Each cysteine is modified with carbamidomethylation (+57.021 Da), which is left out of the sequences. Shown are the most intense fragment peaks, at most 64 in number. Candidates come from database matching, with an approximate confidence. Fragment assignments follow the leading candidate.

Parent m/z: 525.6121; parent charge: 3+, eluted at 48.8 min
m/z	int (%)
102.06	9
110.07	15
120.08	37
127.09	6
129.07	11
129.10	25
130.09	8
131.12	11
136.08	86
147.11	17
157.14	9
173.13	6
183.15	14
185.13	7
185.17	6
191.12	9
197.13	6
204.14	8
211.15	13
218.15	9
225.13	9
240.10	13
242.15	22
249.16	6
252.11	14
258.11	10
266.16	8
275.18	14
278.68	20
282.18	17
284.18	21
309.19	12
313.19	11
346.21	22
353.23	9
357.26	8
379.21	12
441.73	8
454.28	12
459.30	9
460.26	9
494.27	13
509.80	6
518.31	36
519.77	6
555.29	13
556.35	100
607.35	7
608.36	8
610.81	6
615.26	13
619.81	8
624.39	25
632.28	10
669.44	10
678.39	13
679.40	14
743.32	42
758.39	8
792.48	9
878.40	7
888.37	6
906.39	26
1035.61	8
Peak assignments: 110.07 -> immonium H, 120.08 -> immonium F, 129.07 -> AG internal, 129.10 -> y1-H2O, 130.09 -> y1-NH3, 136.08 -> immonium Y, 147.11 -> y1, 157.14 -> LA-CO internal, 183.15 -> LP-CO internal, 185.13 -> LA internal, 204.14 -> y2, 211.15 -> LP internal, 252.11 -> b2, 275.18 -> y3, 278.68 -> y6++, 282.18 -> PLA internal, 313.19 -> LAAG internal, 346.21 -> y4, 459.30 -> y5, 556.35 -> y6, 615.26 -> b5, 669.44 -> y7, 743.32 -> b6, 878.40 -> a7, 888.37 -> b7-H2O, 906.39 -> b7
Candidate peptides:
1. NHTFDQYLPLAAGK: 0.99
Modifications: none
Monoisotopic mass: 1573.7889 Da
Error: +16.2 ppm
Intensity explained: 58%
Cleavages seen: 10 of 13
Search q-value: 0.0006
Taxon: Carnobacterium maltaromaticum
Precursor neutral mass: 1573.814 Da

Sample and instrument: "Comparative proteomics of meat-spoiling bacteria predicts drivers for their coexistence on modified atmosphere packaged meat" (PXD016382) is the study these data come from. Sample conditions: material: bacterial cells; medium: meat simulation medium; time: exponential growth phase. Digestion: trypsin. Precursors were fragmented using HCD; instrument: Q Exactive HF-X.